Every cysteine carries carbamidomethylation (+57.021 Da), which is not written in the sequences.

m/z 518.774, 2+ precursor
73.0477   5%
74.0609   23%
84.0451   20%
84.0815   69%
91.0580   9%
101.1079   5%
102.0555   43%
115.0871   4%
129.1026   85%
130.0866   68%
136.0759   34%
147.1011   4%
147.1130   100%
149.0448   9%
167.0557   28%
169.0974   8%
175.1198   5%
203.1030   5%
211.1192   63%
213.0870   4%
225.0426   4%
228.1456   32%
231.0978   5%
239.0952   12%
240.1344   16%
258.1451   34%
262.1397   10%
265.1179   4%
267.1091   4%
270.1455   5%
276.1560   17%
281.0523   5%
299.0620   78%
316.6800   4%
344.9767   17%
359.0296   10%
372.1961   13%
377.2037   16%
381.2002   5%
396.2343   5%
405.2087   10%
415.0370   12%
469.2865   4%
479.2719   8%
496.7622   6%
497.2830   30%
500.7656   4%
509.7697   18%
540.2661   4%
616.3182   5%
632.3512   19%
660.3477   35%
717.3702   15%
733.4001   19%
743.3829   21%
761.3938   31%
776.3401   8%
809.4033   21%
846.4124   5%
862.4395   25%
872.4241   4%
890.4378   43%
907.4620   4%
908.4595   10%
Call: ARPATYTEK (99%)
Modified residues: none; Monoisotopic mass: 1035.5349 Da; Bonds covered: 6 of 8; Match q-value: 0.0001; Stretches of unproven order: A1-R2, P3-A4
Ions assigned:
147.1130 → y1 +K
276.1560 → y2 +E
377.2037 → y3 +T
540.2661 → y4 +Y
809.4033 → y7 +PAT
405.2087 → y7++
228.1456 → b2 +AR
396.2343 → b4 +PA
497.2830 → b5 +T
660.3477 → b6 +Y
761.3938 → b7 +T
381.2002 → b7++
890.4378 → b8 +E
129.1026 → y1-H2O
130.0866 → y1-NH3
258.1451 → y2-H2O
211.1192 → b2-NH3
479.2719 → b5-H2O
743.3829 → b7-H2O
372.1961 → b7-H2O++
872.4241 → b8-H2O
469.2865 → a5
632.3512 → a6
733.4001 → a7
862.4395 → a8
509.7697 → prec-H2O++
169.0974 → PA internal
203.1030 → TE-CO internal
213.0870 → TE-H2O internal
231.0978 → TE internal
265.1179 → TY internal
270.1455 → PAT internal
74.0609 → T immonium
84.0451 → E-H2O immonium
84.0815 → K-NH3 immonium
101.1079 → K immonium
102.0555 → E immonium
136.0759 → Y immonium

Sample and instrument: Digestion: trypsin. The technique used to fragment the peptides was HCD.